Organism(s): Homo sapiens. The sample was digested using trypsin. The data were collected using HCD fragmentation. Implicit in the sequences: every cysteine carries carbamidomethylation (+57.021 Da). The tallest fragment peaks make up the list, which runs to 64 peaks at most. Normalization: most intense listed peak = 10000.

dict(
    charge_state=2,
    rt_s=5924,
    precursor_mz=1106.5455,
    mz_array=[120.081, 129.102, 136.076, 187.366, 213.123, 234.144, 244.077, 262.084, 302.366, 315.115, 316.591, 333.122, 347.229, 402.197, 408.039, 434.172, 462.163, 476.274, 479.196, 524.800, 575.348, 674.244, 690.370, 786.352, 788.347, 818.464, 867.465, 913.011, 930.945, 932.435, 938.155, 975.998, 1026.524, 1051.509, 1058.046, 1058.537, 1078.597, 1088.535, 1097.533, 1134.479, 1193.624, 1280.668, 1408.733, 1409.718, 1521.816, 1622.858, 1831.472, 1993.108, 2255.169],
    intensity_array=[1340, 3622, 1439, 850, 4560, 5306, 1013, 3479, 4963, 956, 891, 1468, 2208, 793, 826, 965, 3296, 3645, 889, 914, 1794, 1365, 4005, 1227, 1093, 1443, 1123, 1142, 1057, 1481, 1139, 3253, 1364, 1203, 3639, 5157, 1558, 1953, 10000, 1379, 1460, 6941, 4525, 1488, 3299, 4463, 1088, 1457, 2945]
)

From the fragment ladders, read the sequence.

With m/z 1106.5455 and charge 2+, the precursor has a neutral mass of 2211.076 Da.

We read the y series from the C-terminus, starting from water plus a proton (19.018):
y2 234.144: +215.126 = a gap that fits K + S (order open)
y3 347.229: +113.085 = L/I
y4 476.274: +129.045 = E
y5 575.348: +99.074 = V
y6 690.370: +115.022 = D
y7 818.464: +128.094 = K
y9 1078.597: +260.133 = a gap that fits F + L/I, or L/I + M(+15.99), or P + Y (order open)
y10 1193.624: +115.027 = D
y11 1280.668: +87.044 = S
y12 1408.733: +128.065 = Q
y13 1521.816: +113.083 = L/I
y14 1622.858: +101.042 = T
The whole peptide (MH+) lies 589.23 above the last y ion, matching a gap of unknown composition

Start at 1.007 (a proton) and follow the b series from the N-terminus:
b2 262.084: +261.077 = a gap that fits C(+57.02) + T, or M(+15.99) + N (order open)
b3 333.122: +71.038 = A
b4 462.163: +129.041 = E
b? 1134.479: +672.316 = a gap of unknown composition

Across the two ladders, b 462.163 to the complement of y 1622.858: 128.07 = Q

That gives {261.077}AEQTLQSD{260.133}KDVEL{215.126}; these steps do not settle the rest. Each L may be isoleucine.

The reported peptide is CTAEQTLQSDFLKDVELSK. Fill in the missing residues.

The gap of 261.077 is C[Carbamidomethyl]T, calculated 261.078.
The gap of 260.133 is FL, calculated 260.152.
The gap of 215.126 is SK, calculated 215.127.
The peptide's calculated mass is 2211.073 Da.

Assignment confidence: very strong, 99%
Peaks accounted for:
Imm-F	120.08
y1-H2O	129.10
y2	234.14
b2-H2O	244.08
b2	262.08
b3-H2O	315.12
b3	333.12
y3	347.23
a4	434.17
b4	462.16
y4	476.27
y5	575.35
b6-NH3	674.24
y6	690.37
b7-H2O	786.35
y7	818.46
y15-NH3^2+	867.47
y17^2+	976.00
y18^2+	1026.52
y9	1078.60
p-H2O^2+	1097.53
b10	1134.48
y10	1193.62
y11	1280.67
y12	1408.73
y13	1521.82
y14	1622.86